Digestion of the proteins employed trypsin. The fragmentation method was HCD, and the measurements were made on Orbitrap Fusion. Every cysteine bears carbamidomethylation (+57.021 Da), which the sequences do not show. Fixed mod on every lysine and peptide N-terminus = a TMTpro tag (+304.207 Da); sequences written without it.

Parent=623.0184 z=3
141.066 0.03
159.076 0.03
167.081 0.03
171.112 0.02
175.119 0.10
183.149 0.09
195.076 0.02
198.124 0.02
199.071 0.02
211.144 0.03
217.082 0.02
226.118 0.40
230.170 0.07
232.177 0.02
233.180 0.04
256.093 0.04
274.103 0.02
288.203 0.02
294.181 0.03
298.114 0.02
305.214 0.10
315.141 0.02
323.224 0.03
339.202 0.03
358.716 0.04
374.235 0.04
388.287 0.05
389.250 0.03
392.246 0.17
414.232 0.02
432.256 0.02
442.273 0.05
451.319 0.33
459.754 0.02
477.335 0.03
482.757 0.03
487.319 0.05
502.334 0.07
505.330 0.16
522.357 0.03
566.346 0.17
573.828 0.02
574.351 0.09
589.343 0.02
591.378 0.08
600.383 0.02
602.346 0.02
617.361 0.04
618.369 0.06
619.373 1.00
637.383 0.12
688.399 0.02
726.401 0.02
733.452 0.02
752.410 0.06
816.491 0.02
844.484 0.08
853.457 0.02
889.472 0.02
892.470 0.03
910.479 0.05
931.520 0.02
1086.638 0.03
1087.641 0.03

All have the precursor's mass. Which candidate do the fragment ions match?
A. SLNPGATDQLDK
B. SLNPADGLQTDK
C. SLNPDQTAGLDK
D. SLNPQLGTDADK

Answer: D
For the b and y ions, the match counts are 6 for A, 5 for B, 5 for C and 10 for D.

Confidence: 99%
Fragment ions: 141.07 internal GT-H2O, 159.08 internal GT, 171.11 internal LG, 198.12 internal PQ-CO, 199.07 internal TD-H2O, 217.08 internal TD, 226.12 internal PQ, 256.09 internal GTD-H2O, 274.10 internal GTD, 305.21 intact tag, 339.20 internal PQL, 392.25 b1, 451.32 y1, 477.34 a2, 487.32 b2-H2O, 505.33 b2, 566.35 y2, 591.38 a3, 602.35 b3-NH3, 619.37 b3, 637.38 y3, 752.41 y4, 816.49 a5, 844.48 b5, 853.46 y5, 892.47 y6-H2O, 910.48 y6